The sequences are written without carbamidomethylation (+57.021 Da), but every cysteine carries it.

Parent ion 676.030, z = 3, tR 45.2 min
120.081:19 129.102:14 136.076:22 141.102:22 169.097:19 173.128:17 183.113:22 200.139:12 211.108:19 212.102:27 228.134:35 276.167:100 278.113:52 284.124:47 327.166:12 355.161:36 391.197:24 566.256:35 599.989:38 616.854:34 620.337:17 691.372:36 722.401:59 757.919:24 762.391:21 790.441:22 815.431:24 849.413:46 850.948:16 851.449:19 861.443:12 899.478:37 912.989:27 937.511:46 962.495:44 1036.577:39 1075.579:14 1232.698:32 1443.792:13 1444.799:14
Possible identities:
* LNPADAPNPVVFVATKDTR with an M+1 precursor (confidence 0.90)
Modified residues: none
Formula: C90H145N25O28
Calculated monoisotopic mass: 2024.0691 Da
Matched intensity: 74%
Bond coverage: 13 of 18
Precursor neutral mass: 2025.068 Da (M+1 peak)
Peak assignments:
| m/z | ion |
|---|---|
| 276.167 | y2 |
| 391.197 | y3 |
| 620.337 | y5 |
| 691.372 | y6 |
| 790.441 | y7 |
| 937.511 | y8 |
| 1036.577 | y9 |
| 1232.698 | y11 |
| 616.854 | y11^2+ |
| 1443.792 | y13 |
| 722.401 | y13^2+ |
| 757.919 | y14^2+ |
| 815.431 | y15^2+ |
| 850.948 | y16^2+ |
| 899.478 | y17^2+ |
| 599.989 | y17^3+ |
| 228.134 | b2 |
| 211.108 | b2-NH3 |
| 200.139 | a2 |
| 141.102 | int PA-CO |
| 169.097 | int PA |
| 212.102 | int NP |
| 284.124 | int PAD |
| 355.161 | int PADA |
| 566.256 | int PADAPN |
| 120.081 | immonium F |
| 851.449 | y16^2+ isotope |
| 1444.799 | y13 isotope |

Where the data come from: Taxon: Homo sapiens. Cleaved with trypsin. Fragmented by HCD.